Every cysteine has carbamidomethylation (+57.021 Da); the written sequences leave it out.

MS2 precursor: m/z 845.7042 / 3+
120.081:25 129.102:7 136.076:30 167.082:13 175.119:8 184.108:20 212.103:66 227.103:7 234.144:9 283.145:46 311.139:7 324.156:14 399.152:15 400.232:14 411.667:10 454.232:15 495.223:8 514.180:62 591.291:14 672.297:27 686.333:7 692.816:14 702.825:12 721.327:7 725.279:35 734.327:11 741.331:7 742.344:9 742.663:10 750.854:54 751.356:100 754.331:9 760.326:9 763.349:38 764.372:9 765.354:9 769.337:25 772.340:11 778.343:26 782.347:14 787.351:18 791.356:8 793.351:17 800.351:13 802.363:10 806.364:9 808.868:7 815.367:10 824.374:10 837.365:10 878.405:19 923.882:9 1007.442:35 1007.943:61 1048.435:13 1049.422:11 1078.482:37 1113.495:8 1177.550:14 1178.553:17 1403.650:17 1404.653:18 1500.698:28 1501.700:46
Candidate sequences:
* FYPNPADDDPPEVAEDTAHGYSK	fairly high
Modified residues: none
Precursor error: +1.3 ppm
Backbone bonds with an ion: 10 of 22
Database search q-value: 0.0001
Protein: UDP-N-acetylmuramoyl-L-alanyl-D-glutamate--2,6-diaminopimelate ligase MurE homolog, chloroplastic (KIW84_070875, A0A9D4ZSV2)
Residues the ladder does not order: F1-Y2, P3-D9, P11-E12, D16-A18, G20-Y21, S22-K23
Labelled peaks: 234.144 y_2 +SK | 454.232 y_4 +GY | 591.291 y_5 +H | 878.405 y_8 +DTA | 1007.442 y_9 +E | 1078.482 y_10 +A | 1177.550 y_11 +V | 1403.650 y_13 +PE | 1500.698 y_14 +P | 750.854 y_14^2+ | 311.139 b_2 +FY | 129.102 y_1-18 | 495.223 y_9-18^2+ | 742.344 y_14-17^2+ | 787.351 b_7-18 | 283.145 a_2 | 324.156 int. PPE | 399.152 int. PADD | 514.180 int. PADDD | 120.081 imm F | 136.076 imm Y | 1178.553 y_11 iso1 | 1404.653 y_13 iso1 | 1501.700 y_14 iso1

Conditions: The sample was prepared from Lathyrus oleraceus. Sample details: material: chloroplast membrane fraction; extract: sucrose gradient membrane fraction, in-gel tryptic digest. The peptides result from digestion with trypsin. Spectrometer: Orbitrap Eclipse.